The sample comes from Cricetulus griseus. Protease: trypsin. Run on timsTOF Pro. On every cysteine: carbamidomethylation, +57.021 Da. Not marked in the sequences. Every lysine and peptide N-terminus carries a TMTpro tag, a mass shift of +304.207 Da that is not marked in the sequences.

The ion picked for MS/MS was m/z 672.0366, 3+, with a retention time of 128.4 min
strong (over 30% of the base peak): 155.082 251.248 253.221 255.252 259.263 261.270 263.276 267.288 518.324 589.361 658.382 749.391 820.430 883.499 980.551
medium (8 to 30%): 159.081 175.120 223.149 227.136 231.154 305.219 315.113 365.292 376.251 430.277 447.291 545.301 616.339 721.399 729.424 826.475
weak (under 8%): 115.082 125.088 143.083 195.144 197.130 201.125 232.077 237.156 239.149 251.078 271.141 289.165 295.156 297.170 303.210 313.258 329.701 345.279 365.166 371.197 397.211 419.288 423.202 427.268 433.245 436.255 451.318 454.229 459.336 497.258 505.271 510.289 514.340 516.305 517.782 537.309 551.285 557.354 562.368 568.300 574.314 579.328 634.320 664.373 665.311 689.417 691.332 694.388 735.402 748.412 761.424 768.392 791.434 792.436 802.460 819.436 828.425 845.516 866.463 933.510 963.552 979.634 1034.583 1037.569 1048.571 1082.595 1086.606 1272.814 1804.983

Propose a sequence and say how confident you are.
AAAACALTPGPLADLAAR - very strong

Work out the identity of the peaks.
- 175.120: y1
- 430.277: y4
- 545.301: y5
- 616.339: y6
- 729.424: y7
- 826.475: y8
- 883.499: y9
- 980.551: y10
- 376.251: b1
- 447.291: b2
- 518.324: b3
- 589.361: b4
- 749.391: b5
- 820.430: b6
- 933.510: b7
- 866.463: y9-NH3
- 433.245: y9-H2O++
- 419.288: a2
- 721.399: a5
- 792.436: a6
- 143.083: internal AA
- 155.082: internal PG
- 232.077: internal AC
- 436.255: internal PGPLA
- 510.289: internal PLADL
- 551.285: internal PGPLAD

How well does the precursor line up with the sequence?
The m/z should be 672.0407 in theory, so the error is -6.1 ppm.

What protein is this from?
UDP-N-acetylhexosamine pyrophosphorylase-like protein 1 (I79_023952, G3IJB9), residues 53 to 70 (shared; other genes: 1).

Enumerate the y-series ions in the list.
y1, y4, y5, y6, y7, y8, y9 and y10.

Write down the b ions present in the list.
b1, b2, b3, b4, b5, b6 and b7.